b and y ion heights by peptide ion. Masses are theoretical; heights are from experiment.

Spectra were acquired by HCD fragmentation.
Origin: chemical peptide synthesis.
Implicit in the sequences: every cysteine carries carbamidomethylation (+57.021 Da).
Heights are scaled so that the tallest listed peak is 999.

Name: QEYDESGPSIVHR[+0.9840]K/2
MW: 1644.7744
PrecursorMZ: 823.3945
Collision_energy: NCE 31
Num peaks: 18
147.1128 460 y1
258.1085 909 b2
304.1979 420 y2
421.1718 280 b3
441.2568 999 y3
540.3253 539 y4
555.7988 70 y10 2+
613.3122 70 y11 2+
665.2413 70 b5
694.8439 300 y12 2+
752.2733 50 b6
759.3652 170 y13 2+
837.4941 549 y7
894.5156 899 y8
981.5476 899 y9
1110.5902 380 y10
1225.6172 400 y11
1388.6804 340 y12

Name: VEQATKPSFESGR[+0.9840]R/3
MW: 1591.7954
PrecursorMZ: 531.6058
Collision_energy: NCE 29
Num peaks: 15
175.1190 110 y1
229.1183 769 b2
357.1768 150 b3
428.2140 30 b4
468.7303 320 y8 2+
476.2576 270 y4
532.7778 300 y9 2+
583.3016 390 y10 2+
605.3002 140 y5
618.8202 959 y11 2+
682.8495 999 y12 2+
747.3708 380 y13 2+
936.4534 899 y8
1064.5483 30 y9
1165.5961 30 y10

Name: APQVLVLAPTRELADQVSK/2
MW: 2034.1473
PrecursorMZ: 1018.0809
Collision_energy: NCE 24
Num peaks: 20
234.1448 230 y2
333.2133 60 y3
396.2242 170 b4
461.2718 999 y4
509.3082 170 b5
576.2988 50 y5
608.3766 290 b6
721.4607 310 b7
760.4199 50 y7
792.4978 330 b8
851.9780 310 b16 2+
901.5121 519 b17 2+
934.0360 60 y17 2+
945.0282 280 b18 2+
1243.6641 490 y11
1314.7012 310 y12
1388.8260 50 b13
1427.7853 240 y13
1574.8900 709 b15
1702.9486 60 b16

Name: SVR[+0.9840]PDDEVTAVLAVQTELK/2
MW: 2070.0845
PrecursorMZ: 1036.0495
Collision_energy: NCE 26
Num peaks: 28
147.1128 30 y1
187.1077 999 b2
260.1969 60 y2
344.1928 649 b3
389.2395 30 y3
490.2871 140 y4
618.3457 310 y5
671.2995 30 b6
717.4141 210 y6
788.4512 440 y7
800.3421 50 b7
864.4567 909 y16 2+
899.4105 70 b8
901.5353 529 y8
942.9993 569 y17 2+
1000.6037 310 y9
1071.6409 230 y10
1170.5637 70 b11
1172.6885 559 y11
1271.7570 230 y12
1283.6478 30 b12
1354.6849 10 b13
1400.7996 80 y13
1453.7533 10 b14
1515.8264 50 y14
1581.8119 30 b15
1630.8534 40 y15
1727.9061 889 y16

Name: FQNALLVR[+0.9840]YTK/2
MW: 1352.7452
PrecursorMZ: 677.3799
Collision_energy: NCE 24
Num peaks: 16
147.1128 90 y1
248.1605 70 y2
276.1343 799 b2
390.1772 170 b3
411.2238 140 y3
461.2143 240 b4
568.3090 190 y4
574.2984 80 b5
603.8457 80 y10 2+
667.3774 300 y5
687.3824 60 b6
780.4614 470 y6
786.4509 50 b7
893.5455 539 y7
964.5826 230 y8
1078.6255 999 y9

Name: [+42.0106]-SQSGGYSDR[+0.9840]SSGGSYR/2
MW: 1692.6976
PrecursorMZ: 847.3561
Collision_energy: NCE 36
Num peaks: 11
175.1190 490 y1
258.1085 120 b2
459.1834 450 b5
482.2358 130 y4
539.2573 300 y5
626.2892 460 y6
713.3213 999 y7
870.4064 310 y8
985.4333 160 y9
1072.4653 450 y10
1349.5717 160 y13

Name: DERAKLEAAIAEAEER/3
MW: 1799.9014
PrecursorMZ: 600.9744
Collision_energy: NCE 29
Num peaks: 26
175.1190 60 y1
304.1616 50 y2
357.2007 30 b6 2+
409.2061 20 y7 2+
421.7220 70 b7 2+
433.2041 100 y3
457.2405 130 b8 2+
472.2150 30 b4
492.7591 410 b9 2+
504.2412 220 y4
549.3011 300 b10 2+
584.8196 80 b11 2+
601.3066 689 y11 2+
633.2839 360 y5
649.3409 50 b12 2+
684.8595 20 b13 2+
704.3210 999 y6
713.3940 50 b6
817.4050 320 y7
842.4366 60 b7
843.4445 30 y15 2+
888.4421 150 y8
913.4738 80 b8
959.4792 100 y9
984.5109 110 b9
1097.5950 20 b10

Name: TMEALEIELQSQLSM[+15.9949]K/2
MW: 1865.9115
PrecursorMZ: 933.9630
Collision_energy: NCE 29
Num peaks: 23
147.1128 40 y1
233.0954 490 b2
294.1482 70 y2
362.1380 450 b3
381.1802 569 y3
433.1751 569 b4
494.2643 270 y4
546.2592 270 b5
622.3229 50 y5
675.3018 360 b6
709.3549 569 y6
788.3859 170 b7
837.4135 400 y7
917.4285 220 b8
950.4976 539 y8
1030.5126 50 b9
1079.5402 999 y9
1158.5710 30 b10
1192.6241 719 y10
1321.6667 809 y11
1434.7509 270 y12
1505.7880 150 y13
1634.8306 40 y14